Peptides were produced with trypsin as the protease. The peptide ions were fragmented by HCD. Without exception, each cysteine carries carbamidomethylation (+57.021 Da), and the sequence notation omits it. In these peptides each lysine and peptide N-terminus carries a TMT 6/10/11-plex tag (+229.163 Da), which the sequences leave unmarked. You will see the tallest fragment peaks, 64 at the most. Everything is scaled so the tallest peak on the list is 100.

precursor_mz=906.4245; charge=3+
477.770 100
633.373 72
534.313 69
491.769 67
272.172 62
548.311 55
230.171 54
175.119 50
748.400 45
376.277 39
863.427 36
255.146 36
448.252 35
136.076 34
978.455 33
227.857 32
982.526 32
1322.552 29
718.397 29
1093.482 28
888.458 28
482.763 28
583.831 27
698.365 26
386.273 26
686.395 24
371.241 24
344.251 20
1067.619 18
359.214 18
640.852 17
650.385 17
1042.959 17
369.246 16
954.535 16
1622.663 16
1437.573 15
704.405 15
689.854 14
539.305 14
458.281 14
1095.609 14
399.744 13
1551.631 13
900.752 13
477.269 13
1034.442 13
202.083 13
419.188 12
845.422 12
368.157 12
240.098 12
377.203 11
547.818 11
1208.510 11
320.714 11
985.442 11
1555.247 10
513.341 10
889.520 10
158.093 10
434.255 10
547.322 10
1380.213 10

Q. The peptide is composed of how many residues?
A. It has 22 residues.

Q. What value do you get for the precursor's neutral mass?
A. From (m/z − 1.00728) × 3 we get 2716.252 Da.

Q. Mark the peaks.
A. 633.37 is y5; 491.77 is b7^2; 272.17 is y2; 548.31 is b8^2; 230.17 is cleaved tag; 175.12 is y1; 748.40 is y6; 863.43 is y7; 255.15 is y2-NH3; 448.25 is b6^2; 136.08 is imm. Y; 978.46 is y8; 982.53 is b7; 1322.55 is y11; 1093.48 is y9; 482.76 is b7-H2O^2; 583.83 is b9^2; 698.37 is b11^2; 386.27 is b1; 371.24 is y3; 1067.62 is a8; 640.85 is b10^2; 650.39 is b4-NH3; 1042.96 is b17^2; 954.54 is a7; 1622.66 is y14; 1437.57 is y12; 689.85 is b11-NH3^2; 539.31 is b8-H2O^2; 1095.61 is b8; 1551.63 is y13; 900.75 is p-NH3^3; 1034.44 is b17-NH3^2; 202.08 is int. SN; 845.42 is y7-H2O; 1208.51 is y10; 985.44 is b16^2; 158.09 is y1-NH3

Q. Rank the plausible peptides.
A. RPPSNNSIANDNDDDDDYVVPR
Estimated confidence: very strong

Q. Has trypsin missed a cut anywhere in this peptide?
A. None present.

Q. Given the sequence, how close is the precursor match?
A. A theoretical m/z of 906.4249 puts the error at -0.4 ppm.